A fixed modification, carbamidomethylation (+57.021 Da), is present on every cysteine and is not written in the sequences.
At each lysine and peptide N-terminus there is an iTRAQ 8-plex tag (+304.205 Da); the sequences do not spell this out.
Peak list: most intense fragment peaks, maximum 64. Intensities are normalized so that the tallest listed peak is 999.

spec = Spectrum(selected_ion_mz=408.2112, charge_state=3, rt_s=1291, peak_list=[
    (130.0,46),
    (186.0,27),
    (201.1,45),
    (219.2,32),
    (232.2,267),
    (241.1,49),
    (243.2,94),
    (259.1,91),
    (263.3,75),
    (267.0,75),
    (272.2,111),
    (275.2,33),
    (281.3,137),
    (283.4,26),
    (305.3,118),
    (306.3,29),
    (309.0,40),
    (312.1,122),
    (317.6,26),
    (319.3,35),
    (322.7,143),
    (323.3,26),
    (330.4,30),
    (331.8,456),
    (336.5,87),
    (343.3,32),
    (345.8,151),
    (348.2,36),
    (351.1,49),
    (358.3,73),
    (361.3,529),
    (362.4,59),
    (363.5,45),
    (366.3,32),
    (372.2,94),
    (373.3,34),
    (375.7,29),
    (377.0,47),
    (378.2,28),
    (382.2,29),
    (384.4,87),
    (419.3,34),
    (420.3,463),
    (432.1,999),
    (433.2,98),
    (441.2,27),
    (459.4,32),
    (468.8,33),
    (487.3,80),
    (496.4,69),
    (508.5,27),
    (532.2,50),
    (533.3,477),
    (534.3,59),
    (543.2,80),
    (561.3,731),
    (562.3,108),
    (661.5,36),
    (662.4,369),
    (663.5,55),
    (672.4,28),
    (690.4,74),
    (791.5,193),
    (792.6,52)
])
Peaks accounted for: 232.2 is y2 +GR; 361.3 is y3 +E; 561.3 is y5 +EA; 281.3 is y5(2+); 690.4 is y6 +E; 345.8 is y6(2+); 420.3 is b1 +D; 533.3 is b2 +L; 662.4 is b3 +E; 331.8 is b3(2+); 791.5 is b4 +E; 432.1 is b5(2+) +A; 272.2 is y5-H2O(2+); 362.4 is y3 iso1; 534.3 is b2 iso1; 562.3 is y5 iso1; 663.5 is b3 iso1; 792.6 is b4 iso1
Call: DLEEAEGR
Chance of being right: 0.99
Modified residues: only the fixed ones
Formula: C43[13C]7H83N14[15N]O20
Calculated mass: 1221.6144 Da
Precursor mass error: -2.1 ppm
Bond coverage: 6 of 7
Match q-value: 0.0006
Protein: Delta-1-pyrroline-5-carboxylate synthase (Aldh18a1, A0A8I6AAN3)
Protein positions: 410-417
Order taken from the database: G7-R8

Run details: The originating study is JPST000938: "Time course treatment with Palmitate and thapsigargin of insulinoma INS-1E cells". This sample is of Rattus rattus origin. Recorded for this sample: material: INS-1E insulinoma cells; strain: INS-1E. The digest was prepared with trypsin. Precursors were fragmented using CID; instrument: LTQ Orbitrap Velos. The fragment scans are low resolution (about ±0.5 m/z).